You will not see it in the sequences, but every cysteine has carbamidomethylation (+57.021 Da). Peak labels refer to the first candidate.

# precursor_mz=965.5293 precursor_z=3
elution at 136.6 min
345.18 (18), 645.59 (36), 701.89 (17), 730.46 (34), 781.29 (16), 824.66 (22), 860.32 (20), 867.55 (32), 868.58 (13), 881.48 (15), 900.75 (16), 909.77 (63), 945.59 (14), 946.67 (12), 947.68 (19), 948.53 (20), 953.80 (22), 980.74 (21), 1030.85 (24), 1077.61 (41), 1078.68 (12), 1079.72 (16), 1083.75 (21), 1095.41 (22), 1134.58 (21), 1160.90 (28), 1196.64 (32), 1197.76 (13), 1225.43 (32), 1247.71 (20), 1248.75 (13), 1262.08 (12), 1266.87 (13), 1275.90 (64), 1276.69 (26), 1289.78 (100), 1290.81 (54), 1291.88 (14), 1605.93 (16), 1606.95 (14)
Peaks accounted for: {"y3": 345.18, "y8": 730.46, "y9": 867.55, "y10": 980.74, "y11": 1079.72, "y13": 1289.78, "y13(2+)": 645.59, "y14(2+)": 701.89, "y16(2+)": 781.29, "y17(2+)": 824.66, "y18(2+)": 881.48, "y19(2+)": 909.77, "y21(2+)": 1030.85, "y22(2+)": 1095.41, "y23(2+)": 1160.90, "y24(2+)": 1225.43, "b9": 1077.61, "b10": 1134.58, "b11": 1247.71, "b15": 1605.93, "b25(2+)": 1275.90, "y19-H2O(2+)": 900.75, "b25-H2O(2+)": 1266.87, "y9+i": 868.58, "b9+i": 1078.68, "b11+i": 1248.75, "y13+i": 1290.81, "b15+i": 1606.95}
Proposed peptide: LGFKEMEEIGLSTGLPLVLHGGTGIPTK
Posterior probability: 0.99
Other possibilities: n/a
PTMs: none | Mass error: +1.3 ppm | Bonds covered: 15 of 27 | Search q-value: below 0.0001 | Order taken from the database: L1-K4, E8-I9, T13-G14, P16-L17, G21-I25, P26-K28

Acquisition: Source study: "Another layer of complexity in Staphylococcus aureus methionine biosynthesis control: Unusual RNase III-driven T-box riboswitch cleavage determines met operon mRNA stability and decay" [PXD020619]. The sample under study is from Staphylococcus aureus subsp. aureus str. Newman. Proteolytic enzyme: trypsin. The data were collected using CID fragmentation. Fragment m/z values are accurate only to about 0.5.